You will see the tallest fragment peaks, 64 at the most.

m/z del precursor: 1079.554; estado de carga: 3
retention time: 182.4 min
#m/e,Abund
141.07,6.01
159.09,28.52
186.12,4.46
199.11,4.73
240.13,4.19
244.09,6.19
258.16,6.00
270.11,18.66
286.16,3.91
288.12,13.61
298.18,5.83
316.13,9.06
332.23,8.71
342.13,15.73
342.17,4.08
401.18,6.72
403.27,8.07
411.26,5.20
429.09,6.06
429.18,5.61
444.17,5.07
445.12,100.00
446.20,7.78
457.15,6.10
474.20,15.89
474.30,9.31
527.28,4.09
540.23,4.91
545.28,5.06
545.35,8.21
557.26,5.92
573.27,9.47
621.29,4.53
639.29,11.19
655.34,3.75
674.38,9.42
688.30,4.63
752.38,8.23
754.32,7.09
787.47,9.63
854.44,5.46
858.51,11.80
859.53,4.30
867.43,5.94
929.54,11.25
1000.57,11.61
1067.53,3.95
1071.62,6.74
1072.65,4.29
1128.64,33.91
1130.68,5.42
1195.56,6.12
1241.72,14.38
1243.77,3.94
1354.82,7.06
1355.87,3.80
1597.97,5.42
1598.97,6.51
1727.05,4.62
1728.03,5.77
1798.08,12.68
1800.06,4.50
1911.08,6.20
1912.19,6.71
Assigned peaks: y2 +K[Carbamidomethyl]K 332.23, y3 +A 403.27, y4 +A 474.30, y5 +A 545.35, y6 +E 674.38, y7 +I 787.47, y8 +A 858.51, y9 +A 929.54, y10 +A 1000.57, y11 +A 1071.62, y12 +G 1128.64, y13 +L 1241.72, y14 +L 1354.82, y19 1911.08, b3 +GTE 288.12, b4 +W 474.20, b5 +V 573.27, b6 +D 688.30, b2-H2O 141.07, b3-H2O 270.11, a4 446.20, a5 545.28, int. PT 199.11, int. EN 244.09, int. WV-CO 258.16, int. WV 286.16, int. PTV 298.18, int. EW 316.13, int. DPE 342.13, int. WVD 401.18, int. PTVI 411.26, int. AENE 444.17, int. DPED 457.15, int. PEDPT 540.23, int. PEDPTV 639.29, imm. W 159.09
Proposed sequence: GTEWVDPEDPTVIAENELLGAAAAIEAAAK[Carbamidomethyl]K 65%; alternatively GTEWVDPEDPTVIAENELLGAAAAIEAAAKK[Carbamidomethyl] 10%; alternatively something else 25%
Precursor neutral mass: 3235.640 Da

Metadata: Source species: Homo sapiens. Conditions of this sample: material: umbilical artery; treatment: native (not decellularized). Cleavage enzyme: trypsin. For these measurements the instrument was LTQ and fragmentation was done by HCD.